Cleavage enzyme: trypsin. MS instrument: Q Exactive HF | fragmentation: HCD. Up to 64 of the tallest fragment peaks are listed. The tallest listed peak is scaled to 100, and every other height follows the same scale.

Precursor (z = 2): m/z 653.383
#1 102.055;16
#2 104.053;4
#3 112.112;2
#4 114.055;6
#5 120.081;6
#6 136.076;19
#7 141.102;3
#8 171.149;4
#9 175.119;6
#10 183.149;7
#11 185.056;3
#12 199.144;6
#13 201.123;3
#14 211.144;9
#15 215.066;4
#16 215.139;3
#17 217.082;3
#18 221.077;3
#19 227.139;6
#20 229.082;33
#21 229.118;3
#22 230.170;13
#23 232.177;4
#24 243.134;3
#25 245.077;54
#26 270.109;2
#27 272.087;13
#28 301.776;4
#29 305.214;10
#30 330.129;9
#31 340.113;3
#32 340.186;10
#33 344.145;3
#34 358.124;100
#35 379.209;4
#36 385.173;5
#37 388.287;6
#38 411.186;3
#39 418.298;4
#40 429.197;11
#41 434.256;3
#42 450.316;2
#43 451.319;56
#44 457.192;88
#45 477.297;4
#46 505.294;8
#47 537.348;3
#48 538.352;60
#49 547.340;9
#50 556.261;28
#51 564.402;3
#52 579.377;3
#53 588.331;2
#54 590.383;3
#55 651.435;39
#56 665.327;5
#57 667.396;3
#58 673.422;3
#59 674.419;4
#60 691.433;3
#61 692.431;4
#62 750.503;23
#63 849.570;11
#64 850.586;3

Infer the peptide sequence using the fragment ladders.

Converting the precursor at m/z 653.383 (2+) to neutral mass gives 1304.751 Da.

y series read C-terminus first; origin at water plus a proton (19.018):
y1 451.319: +432.301 = K(+304.21)
y2 538.352: +87.033 = S
y3 651.435: +113.083 = L/I
y4 750.503: +99.068 = V
y5 849.570: +99.067 = V
What remains between the final y ion and the whole peptide (MH+)? 456.19 = residues not identified by this step

With a proton (1.007) as the starting point, the b ladder from the N-terminus reads:
b1 114.055: +113.048 = A with the terminal +42.01
b2 229.082: +115.027 = D
b3 358.124: +129.042 = E
b4 457.192: +99.068 = V
b5 556.261: +99.069 = V

Assigned peptide (ac)-ADEVVVISK(tmtpro), theoretical mass 1304.751 Da. Note that the steps do not separate L from I.

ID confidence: near certain
Explained peaks: E immonium 102.055, b1 114.055, int. VV-28 171.149, int. VV 199.144, int. IS 201.123, int. DE-28 217.082, b2 229.082, int. EV 229.118, int. DE 245.077, whole tag 305.214, a3 330.129, b3-18 340.113, int. DEV 344.145, b3 358.124, a4 429.197, y1 451.319, b4 457.192, y2 538.352, b5 556.261, y3 651.435, y4 750.503, y5 849.570